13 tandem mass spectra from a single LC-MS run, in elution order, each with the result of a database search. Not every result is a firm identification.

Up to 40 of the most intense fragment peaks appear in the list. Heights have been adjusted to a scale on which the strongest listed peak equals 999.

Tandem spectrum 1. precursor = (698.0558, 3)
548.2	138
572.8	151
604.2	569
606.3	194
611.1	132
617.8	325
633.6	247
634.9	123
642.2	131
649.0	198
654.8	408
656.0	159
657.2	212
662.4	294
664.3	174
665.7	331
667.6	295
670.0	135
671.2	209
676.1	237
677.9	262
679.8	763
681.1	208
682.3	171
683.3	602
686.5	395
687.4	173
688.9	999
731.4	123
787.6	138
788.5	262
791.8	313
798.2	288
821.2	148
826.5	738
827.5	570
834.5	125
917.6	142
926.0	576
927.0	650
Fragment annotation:
m/z 572.8: y11++
m/z 665.7: y12++ +K(+57.02)
m/z 826.5: y15++ +PKP
m/z 926.0: y17++ +AK
m/z 617.8: y17+++
ID: IQAKPKPK(+57.02)PNQNLSEASGK
Confidence in the match: 15%
Alternatives: IQAKPK(+57.02)PKPNQNLSEASGK [10%]; IQAKPKPKPNQNLSE(+57.02)ASGK [5%]

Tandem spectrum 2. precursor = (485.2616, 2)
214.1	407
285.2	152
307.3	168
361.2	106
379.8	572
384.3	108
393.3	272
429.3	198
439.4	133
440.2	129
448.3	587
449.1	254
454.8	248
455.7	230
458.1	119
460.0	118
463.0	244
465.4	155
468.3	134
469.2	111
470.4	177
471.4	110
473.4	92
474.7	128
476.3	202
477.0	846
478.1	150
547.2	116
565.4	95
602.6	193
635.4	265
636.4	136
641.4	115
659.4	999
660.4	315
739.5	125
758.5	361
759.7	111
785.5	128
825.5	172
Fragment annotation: -
ID: unassigned

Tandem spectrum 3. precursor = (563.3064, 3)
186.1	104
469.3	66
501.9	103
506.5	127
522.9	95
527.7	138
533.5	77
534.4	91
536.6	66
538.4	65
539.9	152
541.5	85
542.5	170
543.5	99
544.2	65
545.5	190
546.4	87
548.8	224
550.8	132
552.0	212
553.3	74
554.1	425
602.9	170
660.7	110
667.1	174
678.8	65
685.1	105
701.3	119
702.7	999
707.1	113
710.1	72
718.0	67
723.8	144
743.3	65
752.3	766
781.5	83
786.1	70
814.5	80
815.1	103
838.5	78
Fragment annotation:
m/z 838.5: y6
m/z 469.3: y7++ +V
m/z 554.1: y9++ +GL
m/z 602.9: y10++ +P
m/z 667.1: y11++ +K
m/z 702.7: y12++ +A
m/z 752.3: y13++ +V
m/z 501.9: y13+++
m/z 539.9: y14+++ +N
m/z 186.1: b2 +AN
m/z 678.8: b13++
m/z 545.5: y9-H2O++
m/z 553.3: a6
ID: ANVAKPGLVDDFEK(+57.02)K
Confidence in the match: 40%
Alternatives: ANVAKPGLVDD(+57.02)FEKK [15%]; ANVAKPGLVDDFE(+57.02)KK [10%]; ANVAKPGLVDDFEKK(+57.02) [5%]

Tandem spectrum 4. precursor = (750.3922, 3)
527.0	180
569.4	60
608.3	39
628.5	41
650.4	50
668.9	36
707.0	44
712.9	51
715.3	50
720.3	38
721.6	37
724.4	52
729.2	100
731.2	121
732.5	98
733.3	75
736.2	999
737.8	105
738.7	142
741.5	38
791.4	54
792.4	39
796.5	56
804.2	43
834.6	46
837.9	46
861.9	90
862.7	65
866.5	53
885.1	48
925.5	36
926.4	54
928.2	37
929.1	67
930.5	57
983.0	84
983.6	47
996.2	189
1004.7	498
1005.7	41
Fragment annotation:
m/z 791.4: y8
m/z 731.2: y14++
m/z 861.9: y16++ +DF
m/z 983.0: y19++ +GGK
ID: (+43.01)-LQGGKDFNMPLTISSLKDGGK
Confidence in the match: 20%
Alternatives: LQGGK(+43.01)DFNMPLTISSLKDGGK [20%]

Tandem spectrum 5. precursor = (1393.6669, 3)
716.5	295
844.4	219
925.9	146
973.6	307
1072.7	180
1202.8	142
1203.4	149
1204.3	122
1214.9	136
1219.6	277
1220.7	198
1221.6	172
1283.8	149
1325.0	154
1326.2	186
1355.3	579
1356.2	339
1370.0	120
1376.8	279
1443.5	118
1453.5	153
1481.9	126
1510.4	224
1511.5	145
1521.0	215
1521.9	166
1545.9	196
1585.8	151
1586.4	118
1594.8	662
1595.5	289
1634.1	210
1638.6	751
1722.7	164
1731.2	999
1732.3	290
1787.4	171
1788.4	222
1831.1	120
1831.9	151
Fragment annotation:
m/z 716.5: y7
m/z 844.4: y8 +K
m/z 973.6: y9 +E
m/z 1072.7: y10 +V
m/z 1219.6: y11 +F
m/z 1521.0: y14 +STL
m/z 1634.1: y15 +L
m/z 1453.5: y26++
m/z 1481.9: y27++ +G
m/z 1510.4: y28++ +G
m/z 1545.9: y29++ +A
m/z 1731.2: y33++
m/z 1787.4: y34++ +L
m/z 1326.2: y37+++ +EWS
m/z 1355.3: y38+++ +S
m/z 1202.8: y22++ or y11-NH3
m/z 1831.1: y35++ or y17-H2O
m/z 1220.7: y11 13C
m/z 1521.9: y14 13C
ID: DSEWSLGESPAGGEEQDKQNANSQLSTLFVEKPQTGSVK at M+1
Confidence in the match: 40%
Alternatives: DSEWSLGESPAGGEEQDKQN(+0.98)ANSQLSTLFVEKPQTGSVK [15%]; DSEWSLGESPAGGEEQDKQNAN(+0.98)SQLSTLFVEKPQTGSVK [15%]; DSEWSLGESPAGGEEQ(+0.98)DKQNANSQLSTLFVEKPQTGSVK [10%]

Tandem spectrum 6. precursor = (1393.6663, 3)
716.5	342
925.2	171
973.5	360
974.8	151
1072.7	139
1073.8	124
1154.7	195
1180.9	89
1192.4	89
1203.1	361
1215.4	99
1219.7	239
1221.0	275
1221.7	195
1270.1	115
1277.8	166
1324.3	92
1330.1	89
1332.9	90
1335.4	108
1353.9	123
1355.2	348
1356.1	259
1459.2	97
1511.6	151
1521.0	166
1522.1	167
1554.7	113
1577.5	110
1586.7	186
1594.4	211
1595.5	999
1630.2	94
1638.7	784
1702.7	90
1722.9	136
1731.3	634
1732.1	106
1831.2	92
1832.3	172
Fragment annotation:
m/z 716.5: y7
m/z 973.5: y9 +EK
m/z 1072.7: y10 +V
m/z 1219.7: y11 +F
m/z 1332.9: y12 +L
m/z 1521.0: y14 +ST
m/z 925.2: y17++ +SQL
m/z 1203.1: y22++
m/z 1638.7: y31++
m/z 1702.7: y32++ +E
m/z 1731.3: y33++ +G
m/z 1154.7: y33+++
m/z 1192.4: y34+++ +L
m/z 1330.1: b25++
m/z 1554.7: b29++
m/z 1831.2: y17-H2O or y35++
m/z 1522.1: y14 13C
ID: DSEWSLGESPAGGEEQDKQNAN(+0.98)SQLSTLFVEKPQTGSVK
Confidence in the match: 30%
Alternatives: DSEWSLGESPAGGEEQDKQNANSQLSTLFVEKPQTGSVK at M+1 [20%]; DSEWSLGESPAGGEEQDKQN(+0.98)ANSQLSTLFVEKPQTGSVK [15%]; DSEWSLGESPAGGEEQDKQ(+0.98)NANSQLSTLFVEKPQTGSVK [5%]

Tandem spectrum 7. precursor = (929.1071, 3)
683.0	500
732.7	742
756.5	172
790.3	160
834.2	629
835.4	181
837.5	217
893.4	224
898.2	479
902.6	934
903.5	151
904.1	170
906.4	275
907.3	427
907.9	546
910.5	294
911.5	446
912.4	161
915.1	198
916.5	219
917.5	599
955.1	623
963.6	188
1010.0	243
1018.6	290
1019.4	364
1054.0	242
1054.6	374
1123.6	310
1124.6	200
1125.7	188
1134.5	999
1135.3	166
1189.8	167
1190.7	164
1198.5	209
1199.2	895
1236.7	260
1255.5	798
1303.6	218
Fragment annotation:
m/z 835.4: y7
m/z 732.7: y12++
m/z 790.3: y13++ +D
m/z 834.2: y14++ +S
m/z 898.2: y15++ +Q
m/z 955.1: y16++ +N
m/z 1019.4: y17++ +Q
m/z 1054.6: y18++ +A
m/z 1134.5: y19++ +C(+57.02)
m/z 1199.2: y20++ +E
m/z 1255.5: y21++ +L
m/z 837.5: y21+++
m/z 911.5: b15++
m/z 1010.0: y17-H2O++
m/z 1303.6: b11-H2O
m/z 902.6: b15-H2O++
ID: QFLEC(+57.02)AQNQSDVKLC(+57.02)EGFN(+0.98)EVLR
Confidence in the match: 60%
Alternatives: QFLEC(+57.02)AQN(+0.98)QSDVKLC(+57.02)EGFNEVLR [15%]; QFLEC(+57.02)AQNQ(+0.98)SDVKLC(+57.02)EGFNEVLR [10%]

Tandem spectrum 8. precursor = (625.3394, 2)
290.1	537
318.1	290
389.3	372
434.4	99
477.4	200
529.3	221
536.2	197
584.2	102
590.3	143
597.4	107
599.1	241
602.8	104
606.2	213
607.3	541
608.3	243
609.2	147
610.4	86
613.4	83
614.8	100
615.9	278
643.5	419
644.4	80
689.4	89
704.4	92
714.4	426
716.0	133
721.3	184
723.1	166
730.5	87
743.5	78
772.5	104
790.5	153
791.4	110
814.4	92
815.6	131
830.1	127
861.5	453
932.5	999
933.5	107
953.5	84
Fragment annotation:
m/z 529.3: y5
m/z 643.5: y6 +N
m/z 714.4: y7 +A
m/z 861.5: y8 +F
m/z 932.5: y9 +A
m/z 318.1: b2 +(+57.02)-FL
m/z 389.3: b3 +A
m/z 536.2: b4 +F
m/z 607.3: b5 +A
m/z 721.3: b6 +N
m/z 704.4: b6-NH3
m/z 290.1: a2
m/z 608.3: b5 13C
m/z 644.4: y6 13C
m/z 933.5: y9 13C
ID: (+57.02)-FLAFANPLSGR
Confidence in the match: 70%

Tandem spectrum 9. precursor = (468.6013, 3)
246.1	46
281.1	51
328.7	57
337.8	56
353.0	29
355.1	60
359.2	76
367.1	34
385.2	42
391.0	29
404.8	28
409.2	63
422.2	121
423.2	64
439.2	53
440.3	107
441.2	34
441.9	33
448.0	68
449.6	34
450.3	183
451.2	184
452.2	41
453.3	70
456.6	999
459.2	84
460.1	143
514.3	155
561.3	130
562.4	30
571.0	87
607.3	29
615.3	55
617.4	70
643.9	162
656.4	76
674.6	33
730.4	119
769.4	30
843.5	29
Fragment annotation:
m/z 246.1: y2 +AR
m/z 843.5: y7
m/z 422.2: y7++
m/z 561.3: b4
m/z 359.2: b5++ +R
m/z 459.2: b7++ +QA
m/z 615.3: b10++ +LEA
m/z 571.0: b9-H2O++
m/z 562.4: b4 13C
ID: (+43.01)-RTFLRQALEAR
Confidence in the match: 80%

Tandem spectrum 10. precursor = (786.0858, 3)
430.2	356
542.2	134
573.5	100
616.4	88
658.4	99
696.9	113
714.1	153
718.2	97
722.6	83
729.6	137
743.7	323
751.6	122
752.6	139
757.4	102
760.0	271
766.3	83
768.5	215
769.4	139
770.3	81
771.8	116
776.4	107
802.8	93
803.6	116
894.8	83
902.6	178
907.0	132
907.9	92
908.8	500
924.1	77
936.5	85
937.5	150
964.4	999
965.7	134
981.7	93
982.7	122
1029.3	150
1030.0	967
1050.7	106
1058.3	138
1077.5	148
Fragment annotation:
m/z 430.2: y4
m/z 658.4: y6 +LD
m/z 757.4: y7 +V
m/z 573.5: y16+++
m/z 965.7: y18++ +DP
m/z 1030.0: y20++ +GA
m/z 542.2: b5
m/z 768.5: b7 +PE
m/z 982.7: b9 +DV
m/z 907.0: b17++
m/z 964.4: b18++ +D
m/z 1077.5: b10-H2O or b20++
m/z 769.4: b7 13C
ID: (+57.02)-LKGADPEDVITGAFKVLDPEGK
Confidence in the match: 30%
Alternatives: LK(+57.02)GADPEDVITGAFKVLDPEGK [10%]

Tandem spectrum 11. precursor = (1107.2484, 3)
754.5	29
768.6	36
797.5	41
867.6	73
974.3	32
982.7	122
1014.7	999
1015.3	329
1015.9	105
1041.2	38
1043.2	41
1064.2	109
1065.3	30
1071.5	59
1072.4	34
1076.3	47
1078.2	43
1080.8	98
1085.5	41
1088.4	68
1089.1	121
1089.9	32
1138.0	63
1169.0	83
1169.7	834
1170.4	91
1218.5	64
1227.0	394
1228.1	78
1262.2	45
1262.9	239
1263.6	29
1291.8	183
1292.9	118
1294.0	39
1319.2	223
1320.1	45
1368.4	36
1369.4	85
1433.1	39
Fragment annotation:
m/z 1014.7: y17++
m/z 1064.2: y18++ +V
m/z 1169.0: y20++ +PL
m/z 1227.0: y21++ +D
m/z 1262.2: y22++ +A
m/z 1368.4: y24++ +VL
m/z 1433.1: y25++ +E
m/z 867.6: b8
m/z 982.7: b9 +D
m/z 1291.8: b12 +PLV
m/z 768.6: a7
m/z 1292.9: b12 13C
ID: LVNQEVLADPLVPPQLTIKDFYM(+15.99)TDSISR at M+1
Confidence in the match: 70%
Alternatives: LVNQEVLADPLVPPQ(+0.98)LTIKDFYM(+15.99)TDSISR [5%]

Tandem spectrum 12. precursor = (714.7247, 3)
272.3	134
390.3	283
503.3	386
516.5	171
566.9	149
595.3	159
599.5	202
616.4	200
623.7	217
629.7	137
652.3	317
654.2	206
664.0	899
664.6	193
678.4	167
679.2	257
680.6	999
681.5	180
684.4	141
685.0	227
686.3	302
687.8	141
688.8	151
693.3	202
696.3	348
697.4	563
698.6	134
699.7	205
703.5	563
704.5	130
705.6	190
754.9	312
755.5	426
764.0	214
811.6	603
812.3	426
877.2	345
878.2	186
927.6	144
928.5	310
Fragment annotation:
m/z 390.3: y3 +TNR
m/z 503.3: y4 +L
m/z 616.4: y5 +L
m/z 703.5: y6 +S
m/z 664.0: b11++
m/z 764.0: b13++ +LS
m/z 877.2: b15++ +LL
m/z 272.3: y2-NH3
m/z 811.6: b14-H2O++
m/z 599.5: b10++ or y5-NH3
m/z 704.5: y6 13C
ID: (+57.02)-ISVPRDVMLEELSLLTNR
Confidence in the match: 30%
Alternatives: ISVPRDVM(+57.02)LEELSLLTNR [5%]

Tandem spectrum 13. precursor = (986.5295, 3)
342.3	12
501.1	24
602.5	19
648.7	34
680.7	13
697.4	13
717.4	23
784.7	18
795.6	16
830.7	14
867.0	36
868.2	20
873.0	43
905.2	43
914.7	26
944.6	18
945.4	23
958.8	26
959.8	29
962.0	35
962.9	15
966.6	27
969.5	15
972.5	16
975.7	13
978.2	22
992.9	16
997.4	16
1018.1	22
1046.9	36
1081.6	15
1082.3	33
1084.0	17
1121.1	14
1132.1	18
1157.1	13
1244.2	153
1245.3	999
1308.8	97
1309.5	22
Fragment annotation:
m/z 717.4: y7
m/z 648.7: y13++
m/z 1244.2: y25++
m/z 1308.8: y26++ +Q(+0.98)
m/z 873.0: y26+++
m/z 966.6: b9
ID: DLLQ(+0.98)PEVAVALLEAQAGTGHIIDPATSAR
Confidence in the match: 25%
Alternatives: DLLQPEVAVALLEAQ(+0.98)AGTGHIIDPATSAR [20%]; DLLQPEVAVALLEAQAGTGHIIDPATSAR at M+1 [15%]

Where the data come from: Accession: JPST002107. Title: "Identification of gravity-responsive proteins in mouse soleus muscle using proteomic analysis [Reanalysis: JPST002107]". The sample material stems from Mus musculus. enzyme=trypsin. The instrument in this experiment was LTQ Orbitrap Elite; ions were fragmented by CID. Low-resolution MS/MS; allow 0.5 m/z on fragment masses.